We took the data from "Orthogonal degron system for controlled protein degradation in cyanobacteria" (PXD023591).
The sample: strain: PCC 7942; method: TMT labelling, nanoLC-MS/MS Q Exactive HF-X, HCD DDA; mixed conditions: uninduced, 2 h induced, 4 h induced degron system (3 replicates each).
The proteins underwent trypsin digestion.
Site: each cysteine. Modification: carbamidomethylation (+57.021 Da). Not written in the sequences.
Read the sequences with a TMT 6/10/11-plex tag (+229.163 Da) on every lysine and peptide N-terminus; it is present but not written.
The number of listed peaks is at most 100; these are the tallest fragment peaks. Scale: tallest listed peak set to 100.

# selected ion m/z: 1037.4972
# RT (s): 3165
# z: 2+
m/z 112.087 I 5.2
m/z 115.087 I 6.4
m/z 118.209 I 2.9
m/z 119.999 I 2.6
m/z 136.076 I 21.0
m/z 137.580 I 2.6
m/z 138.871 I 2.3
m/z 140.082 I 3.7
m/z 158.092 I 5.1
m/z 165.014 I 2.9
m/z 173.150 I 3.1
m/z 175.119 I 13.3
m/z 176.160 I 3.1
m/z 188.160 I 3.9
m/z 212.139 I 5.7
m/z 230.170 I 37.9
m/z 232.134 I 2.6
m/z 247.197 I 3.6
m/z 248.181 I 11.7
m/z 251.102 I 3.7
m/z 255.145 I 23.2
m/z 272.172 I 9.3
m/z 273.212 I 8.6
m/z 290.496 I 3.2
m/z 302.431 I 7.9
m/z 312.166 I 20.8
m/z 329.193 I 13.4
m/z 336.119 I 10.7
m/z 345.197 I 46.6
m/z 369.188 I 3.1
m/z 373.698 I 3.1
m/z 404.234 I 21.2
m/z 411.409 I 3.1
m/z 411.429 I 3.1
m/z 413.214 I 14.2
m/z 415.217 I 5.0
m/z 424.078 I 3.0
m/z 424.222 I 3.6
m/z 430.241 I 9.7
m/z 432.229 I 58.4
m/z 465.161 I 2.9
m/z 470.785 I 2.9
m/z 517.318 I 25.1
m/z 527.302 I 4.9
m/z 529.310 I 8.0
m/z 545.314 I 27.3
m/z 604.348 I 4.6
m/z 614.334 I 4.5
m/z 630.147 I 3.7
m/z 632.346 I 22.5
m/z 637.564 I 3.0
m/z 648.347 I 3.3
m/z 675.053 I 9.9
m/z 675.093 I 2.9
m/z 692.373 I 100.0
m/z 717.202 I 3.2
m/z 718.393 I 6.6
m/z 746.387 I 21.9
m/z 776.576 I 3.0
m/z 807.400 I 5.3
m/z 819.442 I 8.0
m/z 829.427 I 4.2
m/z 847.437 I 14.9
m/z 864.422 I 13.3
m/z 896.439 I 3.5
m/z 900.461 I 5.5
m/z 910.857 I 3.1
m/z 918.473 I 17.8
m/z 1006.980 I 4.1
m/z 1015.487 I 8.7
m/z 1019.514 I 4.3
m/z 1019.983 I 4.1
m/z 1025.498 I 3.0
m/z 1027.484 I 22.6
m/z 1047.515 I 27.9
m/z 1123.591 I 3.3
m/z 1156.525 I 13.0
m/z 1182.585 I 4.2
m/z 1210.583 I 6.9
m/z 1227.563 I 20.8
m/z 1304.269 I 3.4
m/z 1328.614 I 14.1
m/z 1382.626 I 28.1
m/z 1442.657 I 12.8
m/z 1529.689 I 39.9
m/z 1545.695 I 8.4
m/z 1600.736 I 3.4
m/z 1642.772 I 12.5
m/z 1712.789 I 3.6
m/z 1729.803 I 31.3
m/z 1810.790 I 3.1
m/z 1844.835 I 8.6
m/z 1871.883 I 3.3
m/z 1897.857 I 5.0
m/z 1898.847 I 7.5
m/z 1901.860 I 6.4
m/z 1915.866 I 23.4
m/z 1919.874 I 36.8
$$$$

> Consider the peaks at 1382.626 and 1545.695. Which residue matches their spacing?
Spacing 163.069 -> tyrosine (Y), residue mass 163.063.

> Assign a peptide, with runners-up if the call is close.
DSISNTAEYGDYVTGPR
Confidence: 99%
Runners-up: none

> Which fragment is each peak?
692.373 y_6, 432.229 b_2, 345.197 b_1, 1529.689 y_14, 230.170 cleaved tag, 1729.803 y_16, 1382.626 b_11, 1047.515 b_8, 545.314 b_3, 517.318 a_3, 255.145 y_2-NH3, 1027.484 y_9, 632.346 b_4, 746.387 b_5, 404.234 a_2, 136.076 immonium Y, 1227.563 y_11, 312.166 y_3-NH3, 918.473 b_7, 847.437 b_6, 413.214 y_4-NH3, 1328.614 y_12, 329.193 y_3, 175.119 y_1, 864.422 y_8, 1156.525 y_10, 1442.657 y_13, 1642.772 y_15, 336.119 int. YGD, 430.241 y_4, 272.172 y_2, 1545.695 b_12, 819.442 a_6, 529.310 y_5, 1210.583 b_9, 718.393 a_5, 900.461 b_7-H2O, 807.400 y_7, 112.087 immonium R-NH3, 158.092 y_1-NH3, 527.302 b_3-H2O, 604.348 a_4, 614.334 b_4-H2O, 829.427 b_6-H2O, 1182.585 a_9, 1712.789 y_16-NH3, 465.161 int. EYGD

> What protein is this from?
Ketol-acid reductoisomerase (NADP(+)) (ilvC, Q31MY7), residues 249 to 265 (other genes whose proteins hold it: 1).

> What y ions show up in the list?
y1, y2, y3, y4, y5, y6, y7, y8, y9, y10, y11, y12, y13, y14, y15 and y16.

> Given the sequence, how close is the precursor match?
We calculate m/z 1037.5000, so the error is -2.7 ppm.

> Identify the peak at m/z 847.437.
m/z 847.437 is identified as b_6, representing the first 6 residues (DSISNT), charge 1+.